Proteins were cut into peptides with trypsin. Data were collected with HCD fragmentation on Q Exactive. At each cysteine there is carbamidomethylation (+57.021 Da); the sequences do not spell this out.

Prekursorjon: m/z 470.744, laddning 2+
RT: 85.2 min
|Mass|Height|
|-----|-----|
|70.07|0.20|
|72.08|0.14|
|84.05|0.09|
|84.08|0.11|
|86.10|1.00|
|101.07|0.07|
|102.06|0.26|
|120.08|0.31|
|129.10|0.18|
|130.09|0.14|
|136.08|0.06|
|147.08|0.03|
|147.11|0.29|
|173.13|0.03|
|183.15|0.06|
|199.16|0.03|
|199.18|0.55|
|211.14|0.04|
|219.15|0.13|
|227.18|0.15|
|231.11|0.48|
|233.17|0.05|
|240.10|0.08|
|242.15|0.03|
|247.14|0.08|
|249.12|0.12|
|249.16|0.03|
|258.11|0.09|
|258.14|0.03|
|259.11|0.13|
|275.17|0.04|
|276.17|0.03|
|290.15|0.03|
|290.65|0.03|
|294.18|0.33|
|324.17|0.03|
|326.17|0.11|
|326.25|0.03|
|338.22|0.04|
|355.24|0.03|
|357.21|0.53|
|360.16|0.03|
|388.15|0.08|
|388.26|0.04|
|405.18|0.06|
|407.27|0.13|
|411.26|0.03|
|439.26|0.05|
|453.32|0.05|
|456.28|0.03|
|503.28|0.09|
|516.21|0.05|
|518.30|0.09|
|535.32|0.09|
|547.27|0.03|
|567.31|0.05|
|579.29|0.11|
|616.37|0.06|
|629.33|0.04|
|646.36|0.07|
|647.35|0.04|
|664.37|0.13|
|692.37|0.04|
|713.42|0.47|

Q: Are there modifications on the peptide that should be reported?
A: No reportable modification.

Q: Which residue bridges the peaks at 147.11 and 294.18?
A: Gap 147.07: phenylalanine (F), residue mass 147.07.

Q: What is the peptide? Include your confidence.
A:
* EFEQIFK (confidence 99%)

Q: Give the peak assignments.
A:
84.05: imm. E-H2O
84.08: imm. K-NH3
86.10: imm. L/I
101.07: imm. Q
102.06: a_1
120.08: imm. F
129.10: y_1-H2O
130.09: y_1-NH3
147.11: y_1
240.10: EQ-H2O internal
242.15: QI internal
249.12: a_2
258.11: EQ internal
259.11: b_2-H2O
276.17: y_2-H2O
294.18: y_2
324.17: y_5-NH3++
388.15: b_3-H2O
405.18: FEQ internal
407.27: y_3
516.21: b_4-H2O
518.30: y_4-NH3
535.32: y_4
646.36: y_5-H2O
664.37: y_5
Likely also present: ILPLDLQK, charge 2, m/z 470.30; its peaks: b_2 227.18, y_2 275.17, y_3 388.26, y_4 503.28, y_5 616.37, y_6 713.42